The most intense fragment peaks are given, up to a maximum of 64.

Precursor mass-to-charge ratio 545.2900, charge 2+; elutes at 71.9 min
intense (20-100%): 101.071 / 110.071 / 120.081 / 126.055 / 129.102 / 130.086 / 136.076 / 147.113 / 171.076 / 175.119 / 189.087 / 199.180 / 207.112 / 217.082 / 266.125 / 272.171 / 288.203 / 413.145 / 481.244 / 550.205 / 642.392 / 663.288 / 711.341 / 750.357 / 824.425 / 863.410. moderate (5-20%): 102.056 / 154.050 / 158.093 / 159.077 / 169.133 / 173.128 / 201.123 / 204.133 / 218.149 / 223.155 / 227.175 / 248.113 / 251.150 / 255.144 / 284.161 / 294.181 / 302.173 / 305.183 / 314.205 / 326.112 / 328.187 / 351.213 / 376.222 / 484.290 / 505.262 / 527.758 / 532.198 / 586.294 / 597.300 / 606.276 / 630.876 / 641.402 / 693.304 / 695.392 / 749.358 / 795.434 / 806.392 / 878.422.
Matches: {"LISIIHSC(+47.98)R": "90%"}
PTMs: trioxidation on C8 | Theoretical neutral mass: 1088.5648 Da | Explained intensity: 26% | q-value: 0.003 | Residues whose order the peaks leave open: none
Peak annotations:
imm H 110.07
y1-NH3+ 158.09
y1+ 175.12
a2+ 199.18
b2+ 227.18
b3+ 314.21
y2+ 326.11
y3+ 413.15
y4-H2O+ 532.20
y4+ 550.21
y5+ 663.29
y7+ 863.41

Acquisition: The material is from Mus musculus. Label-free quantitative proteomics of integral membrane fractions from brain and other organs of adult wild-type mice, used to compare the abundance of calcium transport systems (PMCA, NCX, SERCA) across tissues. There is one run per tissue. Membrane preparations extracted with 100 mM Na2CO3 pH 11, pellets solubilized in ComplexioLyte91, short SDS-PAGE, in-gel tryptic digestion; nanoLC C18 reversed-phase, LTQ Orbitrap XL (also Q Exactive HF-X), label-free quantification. Sample conditions: genotype: wild type; material: spleen; extract: integral membrane fraction (carbonate-extracted); time: adult. Digestion enzyme: trypsin.